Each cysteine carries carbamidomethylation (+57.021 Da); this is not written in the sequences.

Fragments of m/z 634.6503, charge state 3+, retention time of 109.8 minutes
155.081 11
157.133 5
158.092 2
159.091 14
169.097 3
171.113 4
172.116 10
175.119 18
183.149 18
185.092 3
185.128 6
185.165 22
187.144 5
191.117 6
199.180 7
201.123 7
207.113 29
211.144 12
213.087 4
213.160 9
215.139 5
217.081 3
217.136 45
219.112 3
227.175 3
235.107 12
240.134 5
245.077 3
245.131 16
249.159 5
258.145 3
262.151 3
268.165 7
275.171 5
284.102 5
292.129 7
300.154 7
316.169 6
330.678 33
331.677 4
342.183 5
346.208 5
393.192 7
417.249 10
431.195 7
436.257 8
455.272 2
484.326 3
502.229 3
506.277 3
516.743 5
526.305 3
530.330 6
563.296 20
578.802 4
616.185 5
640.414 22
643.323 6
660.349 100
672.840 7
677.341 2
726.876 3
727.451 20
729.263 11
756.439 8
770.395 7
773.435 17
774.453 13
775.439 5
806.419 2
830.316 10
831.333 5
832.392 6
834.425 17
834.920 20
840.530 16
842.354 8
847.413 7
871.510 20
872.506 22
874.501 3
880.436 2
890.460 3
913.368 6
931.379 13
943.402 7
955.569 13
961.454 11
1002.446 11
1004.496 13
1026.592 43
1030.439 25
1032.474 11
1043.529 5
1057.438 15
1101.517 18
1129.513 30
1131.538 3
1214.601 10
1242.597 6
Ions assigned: 175.119: y1 +R | 262.151: y2 +S | 393.192: y3 +M | 506.277: y4 +I | 563.296: y5 +G | 660.349: y6 +P | 330.678: y6++ | 773.435: y7 +L | 872.506: y8 +V | 677.341: y13++ | 726.876: y14++ +V | 770.395: y15++ +S | 834.425: y17++ +GA | 235.107: b2 +SF | 292.129: b3 +G | 931.379: b10 | 1030.439: b11 +V | 1129.513: b12 +V | 1242.597: b13 +L | 158.092: y1-NH3 | 245.131: y4-NH3++ | 643.323: y6-NH3 | 913.368: b10-H2O | 207.113: a2 | 1002.446: a11 | 1101.517: a12 | 1214.601: a13 | 240.134: internal-ASV-H2O | 258.145: internal-ASV | 268.165: internal-LPG | 834.920: y17++ isotope
Proposed peptide: SFGASVSGDTVVLPGIMSR and a sodium ion in place of a proton (+21.982 Da), position not fixed by the fragments (probable)
Protein: inorganic diphosphatase (ppaC, Q5LNQ6)
Residues: 278-296
Protein's organism: Ruegeria pomeroyi

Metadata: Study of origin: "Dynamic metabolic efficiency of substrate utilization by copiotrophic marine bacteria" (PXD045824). Species listed for the study: Alteromonas macleodii and Ruegeria pomeroyi DSS-3. Sample conditions: strain: DSS-3; material: cells; medium: acetate. Proteolysis was carried out with trypsin. The instrument was Orbitrap Fusion.